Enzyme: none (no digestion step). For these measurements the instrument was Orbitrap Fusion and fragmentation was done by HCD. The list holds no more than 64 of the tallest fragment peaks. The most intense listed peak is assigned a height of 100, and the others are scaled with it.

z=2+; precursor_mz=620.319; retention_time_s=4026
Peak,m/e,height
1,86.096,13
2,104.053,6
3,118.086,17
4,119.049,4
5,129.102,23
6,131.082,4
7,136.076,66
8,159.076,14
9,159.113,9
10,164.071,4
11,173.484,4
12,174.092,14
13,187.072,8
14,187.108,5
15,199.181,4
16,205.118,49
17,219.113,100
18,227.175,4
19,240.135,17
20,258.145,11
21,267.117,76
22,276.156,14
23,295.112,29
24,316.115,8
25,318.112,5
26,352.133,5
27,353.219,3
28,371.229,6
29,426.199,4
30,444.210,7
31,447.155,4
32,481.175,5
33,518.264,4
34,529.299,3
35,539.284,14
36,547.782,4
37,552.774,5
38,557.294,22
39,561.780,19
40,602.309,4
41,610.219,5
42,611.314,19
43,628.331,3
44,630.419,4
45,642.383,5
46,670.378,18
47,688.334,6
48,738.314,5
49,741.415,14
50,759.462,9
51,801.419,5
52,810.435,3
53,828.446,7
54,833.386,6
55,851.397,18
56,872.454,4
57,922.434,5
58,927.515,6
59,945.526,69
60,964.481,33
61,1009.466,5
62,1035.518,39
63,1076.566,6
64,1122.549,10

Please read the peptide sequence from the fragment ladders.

The precursor sits at m/z 620.319 with charge 2+, so the neutral mass is 1238.623 Da.

Reading from the C-terminal end, the y series starts at water plus a proton (19.018):
y1 118.086: +99.068 = V
y2 205.118: +87.032 = S
y3 276.156: +71.038 = A
y(n) 630.419: +354.263 = unidentified residues
y(n) 759.462: +129.043 = E
y(n) 945.526: +186.064 = a gap, perhaps W, or A + D, or E + G
y(n) 1076.566: +131.040 = M
Remaining mass between the last y ion and MH+: 163.06 = Y

In the b series, reading runs from the N-terminus and begins at a proton (1.007):
b2 295.112: +294.105 = a gap, perhaps F + M(+15.99), or M + Y
b3 352.133: +57.021 = G
b4 481.175: +129.042 = E
b5 610.219: +129.044 = E
b6 738.314: +128.095 = K
b7 851.397: +113.083 = L/I
b8 964.481: +113.084 = L/I
b9 1035.518: +71.037 = A
b10 1122.549: +87.031 = S
From the last b ion up to MH+ less water: 99.07 = V

For the matched peptide, YMGEEKLIASV, the calculated mass is 1238.622 Da. Note that the steps do not separate L from I.

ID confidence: almost certain
Marked peaks: 86.096 [immonium L/I] | 104.053 [immonium M] | 118.086 [y1] | 131.082 [int AS-28] | 136.076 [immonium Y] | 159.076 [int AS] | 187.072 [int GE] | 187.108 [y2-18] | 199.181 [int LI-28] | 205.118 [y2] | 227.175 [int LI] | 258.145 [y3-18] | 267.117 [a2] | 276.156 [y3] | 295.112 [b2] | 316.115 [int GEE] | 318.112 [int MGE] | 352.133 [b3] | 371.229 [y4-18] | 426.199 [b7^2+] | 444.210 [int GEEK] | 447.155 [int MGEE] | 481.175 [b4] | 518.264 [b9^2+] | 552.774 [b10-18^2+] | 561.780 [b10^2+] | 610.219 [b5] | 611.314 [precursor-18^2+] | 630.419 [y6] | 738.314 [b6] | 759.462 [y7] | 833.386 [b7-18] | 851.397 [b7] | 927.515 [y9-18] | 945.526 [y9] | 964.481 [b8] | 1035.518 [b9] | 1076.566 [y10] | 1122.549 [b10]